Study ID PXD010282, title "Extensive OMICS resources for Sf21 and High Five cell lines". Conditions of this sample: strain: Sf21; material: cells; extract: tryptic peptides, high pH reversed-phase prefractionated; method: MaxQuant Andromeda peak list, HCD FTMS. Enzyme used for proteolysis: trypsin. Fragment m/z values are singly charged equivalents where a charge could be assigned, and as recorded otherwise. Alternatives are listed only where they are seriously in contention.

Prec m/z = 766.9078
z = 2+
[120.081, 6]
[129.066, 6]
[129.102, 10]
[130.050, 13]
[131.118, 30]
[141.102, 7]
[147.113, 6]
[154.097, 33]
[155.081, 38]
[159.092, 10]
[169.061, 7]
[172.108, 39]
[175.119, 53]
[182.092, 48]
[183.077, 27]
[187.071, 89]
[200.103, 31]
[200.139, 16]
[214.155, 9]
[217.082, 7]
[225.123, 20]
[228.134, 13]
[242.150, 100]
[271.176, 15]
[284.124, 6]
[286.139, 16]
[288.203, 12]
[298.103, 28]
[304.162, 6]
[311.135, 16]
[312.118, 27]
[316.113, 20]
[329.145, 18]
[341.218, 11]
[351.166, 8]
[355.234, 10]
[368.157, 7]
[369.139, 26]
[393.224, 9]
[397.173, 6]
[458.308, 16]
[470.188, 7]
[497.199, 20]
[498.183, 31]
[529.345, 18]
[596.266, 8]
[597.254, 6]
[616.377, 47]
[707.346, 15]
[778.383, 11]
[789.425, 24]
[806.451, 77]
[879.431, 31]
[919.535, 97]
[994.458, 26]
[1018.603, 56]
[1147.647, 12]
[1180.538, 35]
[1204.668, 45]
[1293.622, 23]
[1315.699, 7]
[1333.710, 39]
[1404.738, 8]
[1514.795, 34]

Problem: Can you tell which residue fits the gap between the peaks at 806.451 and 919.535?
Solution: A gap of 113.084 fits leucine or isoleucine (L/I), residue mass 113.084.

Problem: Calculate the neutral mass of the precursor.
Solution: Taking the proton mass 1.00728 off the m/z and then multiplying by 2 gives 1531.801 Da.

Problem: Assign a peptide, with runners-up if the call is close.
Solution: QAEGEVLW(+3.99)SAGIIR [90%]

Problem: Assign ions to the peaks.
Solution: y1 175.12, y2 288.20, y4 458.31, y5 529.35, y6 616.38, y7 806.45, y8 919.54, y9 1018.60, y10 1147.65, y11 1204.67, y12 1333.71, y13 1404.74, b2 200.10, b3 329.15, y2-17 271.18, y7-17 789.43, y12-18 1315.70, b2-18 182.09, b2-17 183.08, b3-18 311.14, b3-17 312.12, b4-18 368.16, b4-17 369.14, b5-18 497.20, b5-17 498.18, b6-18 596.27, b6-17 597.25, a2 172.11, internal AG 129.07, internal EG-18 169.06, internal EG 187.07, internal AGI 242.15, internal GEV 286.14, internal EGE-18 298.10, internal EGE 316.11, internal AGII 355.23, imm. W 159.09